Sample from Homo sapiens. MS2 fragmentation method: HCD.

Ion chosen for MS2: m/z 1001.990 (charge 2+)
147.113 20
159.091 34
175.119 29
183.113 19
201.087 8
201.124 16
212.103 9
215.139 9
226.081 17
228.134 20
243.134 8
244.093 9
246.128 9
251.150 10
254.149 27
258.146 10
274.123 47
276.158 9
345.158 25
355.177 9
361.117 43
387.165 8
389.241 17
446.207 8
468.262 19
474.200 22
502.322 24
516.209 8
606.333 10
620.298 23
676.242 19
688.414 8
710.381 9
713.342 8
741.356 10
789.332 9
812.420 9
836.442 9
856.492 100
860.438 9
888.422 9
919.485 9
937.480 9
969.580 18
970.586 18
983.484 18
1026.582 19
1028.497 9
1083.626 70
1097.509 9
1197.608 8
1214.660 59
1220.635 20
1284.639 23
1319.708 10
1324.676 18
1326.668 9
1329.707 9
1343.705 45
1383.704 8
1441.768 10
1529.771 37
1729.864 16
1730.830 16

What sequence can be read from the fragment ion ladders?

The precursor's neutral mass is 2001.965 Da, given m/z 1001.990 and charge 2+.

y ladder as read from the C-terminus, with water plus a proton (19.018) as the base:
y1 147.113: +128.095 = K
y2 276.158: +129.045 = E
y3 389.241: +113.083 = L/I
y4 502.322: +113.081 = L/I
y5 688.414: +186.092 = W
y7 856.492: +168.078 = tentatively A + P, order unknown
y8 969.580: +113.088 = L/I
y9 1026.582: +57.002 = G
y11 1214.660: +188.078 = tentatively G + M, or S + T, order unknown
y12 1343.705: +129.045 = E
y13 1529.771: +186.066 = W
y15 1729.864: +200.093 = tentatively A + E, order unknown
What is left from the last y ion to MH+: 273.11 = tentatively C(+57.02) + L/I, or S + W, order unknown

b series from the N-terminal end, starting value H+ (1.007):
b2 274.123: +273.116 = tentatively C(+57.02) + L/I, or S + W, order unknown
b3 345.158: +71.035 = A
b4 474.200: +129.042 = E
b6 789.332: +315.132 = tentatively E + W, order unknown

So far the sequence reads {273.116}AEWE{188.078}GL{168.078}WLLEK, with masses in place of the unread parts. L is written for L/I.

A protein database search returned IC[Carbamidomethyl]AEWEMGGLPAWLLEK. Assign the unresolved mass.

273.116 Da is IC[Carbamidomethyl], whose residues add up to 273.115.
188.078 Da is MG, whose residues add up to 188.062.
168.078 Da is PA, whose residues add up to 168.090.
The peptide's calculated mass is 2001.969 Da.

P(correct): 99%
Fragment assignments: 147.113 [y1+] | 276.158 [y2+] | 389.241 [y3+] | 502.322 [y4+] | 688.414 [y5+] | 856.492 [y7+] | 969.580 [y8+] | 1026.582 [y9+] | 1083.626 [y10+] | 1214.660 [y11+] | 1343.705 [y12+] | 1529.771 [y13+] | 1729.864 [y15+] | 274.123 [b2+] | 345.158 [b3+] | 474.200 [b4+] | 789.332 [b6+] | 258.146 [y2-H2O+] | 1326.668 [y12-NH3+] | 246.128 [a2+] | 446.207 [a4+] | 201.087 [AE internal] | 215.139 [LE-CO internal] | 228.134 [GGL internal] | 243.134 [LE internal] | 355.177 [PAW internal] | 361.117 [C[Carbamidomethyl]AE internal] | 387.165 [AEW internal] | 468.262 [LPAW internal] | 516.209 [AEWE internal] | 159.091 [immonium W] | 970.586 [y8+ isotope]